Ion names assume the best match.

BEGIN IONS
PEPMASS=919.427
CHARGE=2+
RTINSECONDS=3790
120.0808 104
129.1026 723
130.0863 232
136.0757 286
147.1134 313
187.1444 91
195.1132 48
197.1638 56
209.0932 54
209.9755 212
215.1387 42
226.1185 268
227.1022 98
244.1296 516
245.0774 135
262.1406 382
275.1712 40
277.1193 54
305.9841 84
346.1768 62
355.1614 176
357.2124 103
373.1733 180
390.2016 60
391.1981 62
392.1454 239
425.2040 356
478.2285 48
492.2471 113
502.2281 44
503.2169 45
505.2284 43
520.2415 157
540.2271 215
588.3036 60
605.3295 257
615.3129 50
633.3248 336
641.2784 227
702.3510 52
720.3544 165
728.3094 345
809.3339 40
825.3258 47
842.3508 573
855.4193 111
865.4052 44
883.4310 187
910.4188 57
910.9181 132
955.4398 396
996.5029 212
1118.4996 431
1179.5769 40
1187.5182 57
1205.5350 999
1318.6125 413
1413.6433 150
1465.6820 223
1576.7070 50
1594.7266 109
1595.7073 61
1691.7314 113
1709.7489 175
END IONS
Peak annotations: y1 +K at 147.1134, y2 +D at 262.1406, y3 +Y at 425.2040, y4 +D at 540.2271, y5 +T at 641.2784, y6 +S at 728.3094, y7 +N at 842.3508, y8 +I at 955.4398, y8^2 at 478.2285, y9 +Y at 1118.4996, y10 +S at 1205.5350, y11 +L at 1318.6125, y12 +F at 1465.6820, y13 +E at 1594.7266, y14 +D at 1709.7489, b2 +KD at 244.1296, b3 +E at 373.1733, b4 +F at 520.2415, b5 +L at 633.3248, b6 +S at 720.3544, b7 +Y at 883.4310, b8 +I at 996.5029, b12 at 1413.6433, b13 +Y at 1576.7070, b14 +D at 1691.7314, y1-H2O at 129.1026, y1-NH3 at 130.0863, y7-NH3 at 825.3258, y10-H2O at 1187.5182, b2-H2O at 226.1185, b2-NH3 at 227.1022, b3-H2O at 355.1614, b4-H2O at 502.2281, b4-NH3 at 503.2169, b5-H2O at 615.3129, b6-H2O at 702.3510, b7-H2O at 865.4052, b10-H2O at 1179.5769, a4 at 492.2471, a5 at 605.3295, a7 at 855.4193, precursor-H2O^2 at 910.4188, precursor-NH3^2 at 910.9181, internal-DE at 245.0774, internal-EF at 277.1193, internal-EFL at 390.2016, internal-YIN at 391.1981, internal-DEF at 392.1454, internal-DEFL at 505.2284, Imm-F at 120.0808, Imm-Y at 136.0757
Best match: KDEFLSYINSTDYDK
Match confidence: confident, 99%
Modified residues: none; Calculated monoisotopic mass: 1836.8418 Da; Bond coverage: 14 of 14; Protein: inorganic diphosphatase (ppaC, Q18D73); Position in protein: 458-472; Neutral mass: 1836.839 Da; Stretches of unproven order: none

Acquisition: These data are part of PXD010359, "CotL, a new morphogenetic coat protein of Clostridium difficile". The sample comes from Clostridioides difficile 630. Conditions of this sample: strain: 630; material: spores; extract: total spore proteins, urea 8 M. The protein sample was treated with trypsin for digestion. For these measurements the instrument was Q Exactive HF and fragmentation was done by HCD.